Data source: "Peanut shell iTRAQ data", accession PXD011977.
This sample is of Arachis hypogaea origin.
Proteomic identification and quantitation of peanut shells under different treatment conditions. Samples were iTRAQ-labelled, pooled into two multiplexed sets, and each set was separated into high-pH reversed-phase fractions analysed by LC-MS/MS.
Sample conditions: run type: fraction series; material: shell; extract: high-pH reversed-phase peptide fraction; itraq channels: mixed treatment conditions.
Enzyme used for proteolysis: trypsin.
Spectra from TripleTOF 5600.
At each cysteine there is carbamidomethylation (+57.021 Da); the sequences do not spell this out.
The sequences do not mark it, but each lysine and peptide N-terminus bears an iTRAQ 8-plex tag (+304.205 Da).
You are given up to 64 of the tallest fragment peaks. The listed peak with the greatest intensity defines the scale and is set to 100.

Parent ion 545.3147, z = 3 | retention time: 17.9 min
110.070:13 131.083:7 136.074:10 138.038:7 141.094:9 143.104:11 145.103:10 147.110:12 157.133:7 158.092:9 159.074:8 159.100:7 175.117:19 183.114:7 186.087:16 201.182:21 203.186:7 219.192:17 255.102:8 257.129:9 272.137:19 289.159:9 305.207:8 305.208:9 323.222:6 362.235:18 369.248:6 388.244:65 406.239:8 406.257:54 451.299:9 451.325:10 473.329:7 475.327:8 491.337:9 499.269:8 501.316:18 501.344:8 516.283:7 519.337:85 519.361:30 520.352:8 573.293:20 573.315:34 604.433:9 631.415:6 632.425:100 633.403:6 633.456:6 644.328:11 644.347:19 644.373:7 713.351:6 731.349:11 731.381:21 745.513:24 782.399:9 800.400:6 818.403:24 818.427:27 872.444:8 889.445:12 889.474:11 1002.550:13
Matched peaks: 175.117 y1 +R, 289.159 y2 +N, 388.244 y3 +V, 516.283 y4 +Q, 573.315 y5 +G, 644.347 y6 +A, 731.381 y7 +S, 818.403 y8 +S, 889.445 y9 +A, 1002.550 y10 +L, 406.257 b1 +T, 519.337 b2 +I, 632.425 b3 +I, 745.513 b4 +L, 158.092 y1-NH3, 272.137 y2-NH3, 499.269 y4-NH3, 713.351 y7-H2O, 800.400 y8-H2O, 872.444 y9-NH3, 501.344 b2-H2O, 491.337 a2, 604.433 a3, 131.083 int. AS-CO, 159.074 int. AS, 186.087 int. GQ, 305.208 intact tag
Sequence: TIILASSAGQVNR (confidence 0.99)
Modifications: only the fixed ones; Calculated monoisotopic mass: 1632.9466 Da; Precursor error: -14.9 ppm; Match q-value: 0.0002; Observed mass: 1632.922 Da; Order not shown by the fragments: none